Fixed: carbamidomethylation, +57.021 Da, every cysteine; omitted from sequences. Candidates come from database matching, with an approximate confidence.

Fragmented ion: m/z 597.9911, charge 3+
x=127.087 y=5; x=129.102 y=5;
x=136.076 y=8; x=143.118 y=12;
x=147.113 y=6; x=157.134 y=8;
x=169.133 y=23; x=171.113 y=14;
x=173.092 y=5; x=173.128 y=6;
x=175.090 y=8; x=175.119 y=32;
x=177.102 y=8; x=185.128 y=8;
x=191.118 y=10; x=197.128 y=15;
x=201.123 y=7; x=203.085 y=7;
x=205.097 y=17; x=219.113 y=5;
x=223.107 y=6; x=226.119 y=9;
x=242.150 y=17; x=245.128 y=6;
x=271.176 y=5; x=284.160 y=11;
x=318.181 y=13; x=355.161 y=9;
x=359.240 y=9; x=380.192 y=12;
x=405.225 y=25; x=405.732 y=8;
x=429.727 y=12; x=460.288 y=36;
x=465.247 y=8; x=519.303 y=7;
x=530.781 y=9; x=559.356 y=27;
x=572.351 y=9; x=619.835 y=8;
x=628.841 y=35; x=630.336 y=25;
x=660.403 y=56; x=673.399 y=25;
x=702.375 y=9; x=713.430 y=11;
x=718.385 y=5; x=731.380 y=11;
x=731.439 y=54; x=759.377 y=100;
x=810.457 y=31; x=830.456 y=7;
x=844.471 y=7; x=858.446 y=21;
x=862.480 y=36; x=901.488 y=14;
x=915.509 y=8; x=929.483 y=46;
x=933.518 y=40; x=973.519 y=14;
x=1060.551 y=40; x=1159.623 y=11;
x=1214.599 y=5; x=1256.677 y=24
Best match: FGIAFPVSYHTLNGIR (99%)
Mods: none; Theoretical neutral mass: 1790.9468 Da; Precursor error: +2.6 ppm; Bond coverage: 11 of 15; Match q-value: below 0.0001; Protein match: Succinate dehydrogenase cytochrome b560 subunit, mitochondrial (SDHC, A0A172EAM1); Protein's organism: Dicentrarchus labrax; Observed mass: 1790.951 Da; Residues the ladder does not order: F1-G2, L12-I15
Assignments: 136.076 imm(Y), 175.119 y1, 177.102 a2, 205.097 b2, 242.150 int. GIA, 271.176 y2-NH3, 284.160 int. PVS, 318.181 b3, 405.732 y7²⁺, 530.781 y9²⁺, 572.351 y5, 619.835 y11-H2O²⁺, 628.841 y11²⁺, 673.399 y6, 702.375 y12²⁺, 810.457 y7, 973.519 y8, 1060.551 y9, 1159.623 y10, 1256.677 y11

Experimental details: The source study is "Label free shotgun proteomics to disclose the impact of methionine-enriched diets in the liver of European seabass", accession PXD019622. This one is from Dicentrarchus labrax. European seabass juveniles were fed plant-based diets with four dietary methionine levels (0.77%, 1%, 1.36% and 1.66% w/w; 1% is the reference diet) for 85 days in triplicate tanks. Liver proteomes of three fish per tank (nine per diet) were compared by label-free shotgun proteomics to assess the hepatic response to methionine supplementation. The sample: material: liver; time: 85 days of feeding. The proteins underwent trypsin digestion. Instrument for these spectra: Q Exactive.